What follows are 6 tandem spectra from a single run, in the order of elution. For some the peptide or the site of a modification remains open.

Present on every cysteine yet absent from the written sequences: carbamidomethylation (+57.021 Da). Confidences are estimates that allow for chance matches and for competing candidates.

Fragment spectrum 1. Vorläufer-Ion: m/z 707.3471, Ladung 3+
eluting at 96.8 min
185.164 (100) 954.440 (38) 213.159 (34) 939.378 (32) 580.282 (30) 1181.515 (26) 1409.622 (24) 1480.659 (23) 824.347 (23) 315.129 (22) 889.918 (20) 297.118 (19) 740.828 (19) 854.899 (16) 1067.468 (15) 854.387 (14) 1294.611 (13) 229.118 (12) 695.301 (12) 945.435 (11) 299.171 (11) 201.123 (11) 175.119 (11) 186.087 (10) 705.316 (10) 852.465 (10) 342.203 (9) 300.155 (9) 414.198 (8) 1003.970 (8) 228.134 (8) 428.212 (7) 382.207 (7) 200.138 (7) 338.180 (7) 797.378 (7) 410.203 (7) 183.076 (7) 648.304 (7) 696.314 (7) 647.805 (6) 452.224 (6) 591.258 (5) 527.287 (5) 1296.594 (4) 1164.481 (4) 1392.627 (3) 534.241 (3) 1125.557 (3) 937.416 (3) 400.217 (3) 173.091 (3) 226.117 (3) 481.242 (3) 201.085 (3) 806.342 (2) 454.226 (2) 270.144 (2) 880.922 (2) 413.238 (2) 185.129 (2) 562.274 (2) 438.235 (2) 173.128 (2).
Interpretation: unknown

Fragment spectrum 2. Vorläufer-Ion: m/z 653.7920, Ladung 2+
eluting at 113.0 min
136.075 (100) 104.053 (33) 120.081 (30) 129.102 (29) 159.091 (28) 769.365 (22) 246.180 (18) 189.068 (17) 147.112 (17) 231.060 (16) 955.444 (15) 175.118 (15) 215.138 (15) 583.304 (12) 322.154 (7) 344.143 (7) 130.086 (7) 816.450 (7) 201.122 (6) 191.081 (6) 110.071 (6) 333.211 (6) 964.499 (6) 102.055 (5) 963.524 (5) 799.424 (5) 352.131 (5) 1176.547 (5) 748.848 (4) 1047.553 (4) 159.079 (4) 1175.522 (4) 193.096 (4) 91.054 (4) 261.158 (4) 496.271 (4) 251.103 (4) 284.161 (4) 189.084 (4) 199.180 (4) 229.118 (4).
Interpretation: MGYWDASYSVK
Estimated probability: 75%
Runners-up: none in contention
Annotation:
y1: 147.112
y2: 246.180
y3: 333.211
y4: 496.271
y5: 583.304
y7: 769.365
y8: 955.444
y10: 1175.522
b2: 189.068
b3: 352.131
y1-H2O: 129.102
y1-NH3: 130.086
int(SY): 251.103
imm M: 104.053
imm Y: 136.075
imm W: 159.091

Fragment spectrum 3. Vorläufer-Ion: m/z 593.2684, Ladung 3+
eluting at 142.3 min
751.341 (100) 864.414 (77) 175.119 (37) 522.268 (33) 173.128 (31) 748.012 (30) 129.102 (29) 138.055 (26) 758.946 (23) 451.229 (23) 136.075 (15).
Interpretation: SMSIM[+15.9949]NSFINDAFER
Estimated probability: 20%
Runners-up: SM[+15.9949]SIMNSFINDAFER (20%)
Localization is not certain.
Annotation (first sequence):
y1: 175.119
y3: 451.229
y4: 522.268
y6: 751.341
y7: 864.414

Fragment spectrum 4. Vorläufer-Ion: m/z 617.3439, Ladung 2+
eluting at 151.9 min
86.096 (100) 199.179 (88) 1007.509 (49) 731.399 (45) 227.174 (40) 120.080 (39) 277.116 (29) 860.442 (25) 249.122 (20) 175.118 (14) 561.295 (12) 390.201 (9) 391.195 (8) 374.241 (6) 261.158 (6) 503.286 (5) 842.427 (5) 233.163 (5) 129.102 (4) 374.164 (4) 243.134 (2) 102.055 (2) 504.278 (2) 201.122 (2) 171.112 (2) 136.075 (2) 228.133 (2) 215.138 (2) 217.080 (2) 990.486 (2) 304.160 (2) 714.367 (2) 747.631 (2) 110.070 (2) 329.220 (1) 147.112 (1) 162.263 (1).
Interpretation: LLFELGGISER
Estimated probability: 75%
Runners-up: none in contention
Annotation:
y1: 175.118
y2: 304.160
y3: 391.195
y4: 504.278
y5: 561.295
y7: 731.399
y8: 860.442
y9: 1007.509
b2: 227.174
b3: 374.241
b4: 503.286
y3-NH3: 374.164
y8-H2O: 842.427
y9-NH3: 990.486
a2: 199.179
int(LG): 171.112
int(IS): 201.122
int(EL-CO): 215.138
int(SE): 217.080
int(LGG): 228.133
int(LF-CO): 233.163
int(EL): 243.134
int(FE-CO): 249.122
int(LF): 261.158
int(FE): 277.116
int(LFE): 390.201
imm L/I: 86.096
imm E: 102.055
imm F: 120.080

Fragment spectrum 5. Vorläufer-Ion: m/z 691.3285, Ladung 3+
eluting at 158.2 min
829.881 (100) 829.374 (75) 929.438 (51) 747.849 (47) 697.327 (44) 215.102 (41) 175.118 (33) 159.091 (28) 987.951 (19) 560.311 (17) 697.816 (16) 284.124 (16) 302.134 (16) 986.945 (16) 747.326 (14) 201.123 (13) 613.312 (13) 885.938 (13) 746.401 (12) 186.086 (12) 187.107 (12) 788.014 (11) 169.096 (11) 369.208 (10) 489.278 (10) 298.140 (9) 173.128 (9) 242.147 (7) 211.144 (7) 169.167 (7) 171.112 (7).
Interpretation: VDSLYTGPLDDQWANSIR + a sodium ion in place of a proton (+21.982 Da) (site open)
Estimated probability: 90%
Runners-up: none in contention
Annotation:
y1: 175.118
y4: 489.278
y5: 560.311
y6: 746.401
y12^2+: 697.327
y13^2+: 747.849
y14^2+: 829.374
y15^2+: 885.938
y16^2+: 929.438
y17^2+: 986.945
b2: 215.102
b3: 302.134
b3-H2O: 284.124
a2: 187.107
int(SL-CO): 173.128
int(AN): 186.086
int(SL): 201.123
int(PL): 211.144
imm W: 159.091
y14^2+ isotope: 829.881

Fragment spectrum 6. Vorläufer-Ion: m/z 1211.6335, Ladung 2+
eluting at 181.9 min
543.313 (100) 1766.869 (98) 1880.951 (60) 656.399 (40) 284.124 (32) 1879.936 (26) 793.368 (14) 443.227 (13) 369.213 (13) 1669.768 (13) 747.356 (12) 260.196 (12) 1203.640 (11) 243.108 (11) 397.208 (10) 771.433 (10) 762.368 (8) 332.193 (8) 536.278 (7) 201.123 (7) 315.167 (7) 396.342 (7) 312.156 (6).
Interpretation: SLNQVGQFTAQIQTLDIPGEIK, carrying a sodium ion in place of a proton (+21.982 Da) at an undetermined site
Estimated probability: 40%
Runners-up: none in contention
Annotation:
y2: 260.196
y5: 543.313
y6: 656.399
y17: 1880.951
b2: 201.123
b3: 315.167
b4: 443.227
b16: 1766.869
b17: 1879.936
int(NQ): 243.108
int(PGE): 284.124
int(IPGE): 397.208

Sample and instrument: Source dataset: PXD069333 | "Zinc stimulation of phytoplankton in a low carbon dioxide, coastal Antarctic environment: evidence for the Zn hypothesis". Recorded for this sample: organism: marine phytoplankton community (marine metagenome); material: seawater particulate biomass on GFF filter; setting: coastal Antarctic surface ocean, shipboard incubation; treatment: iron + zinc. Protease: trypsin. The instrument in this experiment was Orbitrap Fusion.